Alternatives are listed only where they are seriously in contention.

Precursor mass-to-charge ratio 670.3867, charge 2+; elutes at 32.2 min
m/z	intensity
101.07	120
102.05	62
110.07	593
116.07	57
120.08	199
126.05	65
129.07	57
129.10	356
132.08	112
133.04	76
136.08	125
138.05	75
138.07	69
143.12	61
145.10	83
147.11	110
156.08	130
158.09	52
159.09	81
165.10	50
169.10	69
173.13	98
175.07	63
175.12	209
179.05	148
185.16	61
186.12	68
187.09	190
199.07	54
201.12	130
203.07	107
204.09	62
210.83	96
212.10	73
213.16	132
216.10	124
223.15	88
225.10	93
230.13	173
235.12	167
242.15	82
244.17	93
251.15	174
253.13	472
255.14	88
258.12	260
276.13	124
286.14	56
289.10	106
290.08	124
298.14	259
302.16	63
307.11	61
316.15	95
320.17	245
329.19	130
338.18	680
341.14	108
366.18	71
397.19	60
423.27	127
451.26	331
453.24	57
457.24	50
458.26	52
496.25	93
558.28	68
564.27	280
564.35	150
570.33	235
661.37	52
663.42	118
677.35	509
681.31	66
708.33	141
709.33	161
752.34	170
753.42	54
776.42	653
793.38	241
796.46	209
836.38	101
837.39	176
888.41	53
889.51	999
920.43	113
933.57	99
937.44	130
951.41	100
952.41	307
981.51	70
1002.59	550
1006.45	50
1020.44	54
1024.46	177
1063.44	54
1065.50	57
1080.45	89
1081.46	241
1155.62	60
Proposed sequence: LSHLLVLSSGGTR 99%
Theoretical neutral mass: 1338.7619 Da
Precursor mass error: -2.3 ppm
Matched intensity: 40%
Backbone bonds with an ion: 7 of 12
Observed mass: 1338.759 Da
Residues the ladder does not order: L1-S2, S8-T12
Fragment assignments: 175.12 y1, 564.27 y6, 677.35 y7, 776.42 y8, 889.51 y9, 1002.59 y10, 570.33 y11 2+, 201.12 b2, 338.18 b3, 451.26 b4, 564.35 b5, 663.42 b6, 158.09 y1-NH3, 320.17 b3-H2O, 173.13 a2, 423.27 a4, 216.10 int. GGT, 110.07 H immonium

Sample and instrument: The sample material stems from Actinia fragacea. Sample conditions: extract: SDT buffer protein extract, trypsin digest. Digestion enzyme: trypsin. Spectra were acquired by HCD fragmentation; the instrument was Q Exactive HF.